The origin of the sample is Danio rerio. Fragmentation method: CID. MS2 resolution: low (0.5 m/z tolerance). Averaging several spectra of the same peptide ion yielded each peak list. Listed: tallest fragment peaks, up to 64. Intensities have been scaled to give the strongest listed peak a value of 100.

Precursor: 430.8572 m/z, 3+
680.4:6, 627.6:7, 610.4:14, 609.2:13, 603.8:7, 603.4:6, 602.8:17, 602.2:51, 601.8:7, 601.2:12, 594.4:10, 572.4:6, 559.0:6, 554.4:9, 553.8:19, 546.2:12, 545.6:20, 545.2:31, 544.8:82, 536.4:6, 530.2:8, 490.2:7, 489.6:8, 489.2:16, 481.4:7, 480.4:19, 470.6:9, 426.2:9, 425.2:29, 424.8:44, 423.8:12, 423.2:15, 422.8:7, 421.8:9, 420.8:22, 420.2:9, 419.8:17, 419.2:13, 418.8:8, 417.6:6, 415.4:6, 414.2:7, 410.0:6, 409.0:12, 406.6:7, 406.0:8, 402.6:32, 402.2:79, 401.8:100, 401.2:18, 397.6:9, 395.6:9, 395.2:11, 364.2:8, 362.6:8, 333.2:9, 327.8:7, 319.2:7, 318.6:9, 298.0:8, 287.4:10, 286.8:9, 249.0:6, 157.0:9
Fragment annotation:
- 333.2: y2 +WK
- 609.2: y4 +EF
- 680.4: y5 +A
- 420.8: y6++ +C[Carbamidomethyl]
- 489.2: y7++ +H
- 553.8: y8++ +E
- 602.2: y9++ +P
- 401.8: y9+++
- 157.0: a2
- 480.4: y3 or y7-H2O++
- 424.8: p-H2O+++
Top candidate: SPEHC[Carbamidomethyl]AEFWK
Estimated confidence: 0.99
Lower-ranked matches: none
Elemental formula: C58H79N15O17S; Calculated mass: 1289.5499 Da; Matched intensity: 30%; Backbone bonds with an ion: 7 of 9